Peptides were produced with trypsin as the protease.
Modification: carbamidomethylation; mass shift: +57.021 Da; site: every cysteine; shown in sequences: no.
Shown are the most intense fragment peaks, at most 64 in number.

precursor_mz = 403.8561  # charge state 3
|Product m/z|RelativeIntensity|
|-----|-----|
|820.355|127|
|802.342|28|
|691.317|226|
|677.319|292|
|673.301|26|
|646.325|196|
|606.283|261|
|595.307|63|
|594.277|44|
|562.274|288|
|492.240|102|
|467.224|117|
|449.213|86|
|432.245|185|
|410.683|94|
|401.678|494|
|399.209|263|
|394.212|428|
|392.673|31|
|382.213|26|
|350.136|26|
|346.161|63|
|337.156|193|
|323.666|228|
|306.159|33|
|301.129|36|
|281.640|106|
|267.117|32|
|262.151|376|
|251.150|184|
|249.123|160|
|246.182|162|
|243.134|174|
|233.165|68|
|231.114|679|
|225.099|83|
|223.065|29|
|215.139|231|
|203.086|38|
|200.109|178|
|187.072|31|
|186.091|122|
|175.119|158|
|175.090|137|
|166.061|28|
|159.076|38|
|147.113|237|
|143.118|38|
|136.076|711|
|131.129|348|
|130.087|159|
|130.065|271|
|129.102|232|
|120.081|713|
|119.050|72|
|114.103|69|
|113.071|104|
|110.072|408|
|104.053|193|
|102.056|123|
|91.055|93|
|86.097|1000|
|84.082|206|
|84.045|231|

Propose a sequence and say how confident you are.
EFLEEYHSR
Probability: 99%

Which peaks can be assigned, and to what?
84.045 (E-H2O immonium); 86.097 (L/I immonium); 102.056 (a1+); 110.072 (H immonium); 120.081 (F immonium); 136.076 (Y immonium); 175.119 (y1+); 200.109 (y3++); 215.139 (LE-CO internal); 225.099 (HS internal); 243.134 (LE internal); 249.123 (a2+); 262.151 (y2+); 281.640 (y4++); 301.129 (YH internal); 337.156 (y5-H2O++); 346.161 (y5++); 399.209 (y3+); 401.678 (y6-H2O++); 410.683 (y6++); 467.224 (y7++); 562.274 (y4+); 673.301 (y5-H2O+); 691.317 (y5+); 802.342 (y6-H2O+); 820.355 (y6+)

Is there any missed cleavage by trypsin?
No site was missed.

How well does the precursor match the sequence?
Error +0.2 ppm vs. calculated m/z 403.8560.

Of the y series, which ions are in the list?
y1, y2, y3, y4, y5, y6 and y7.

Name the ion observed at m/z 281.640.
The ion y4++ gives the peak at m/z 281.640; it corresponds to the last 4 residues (YHSR), charge 2+.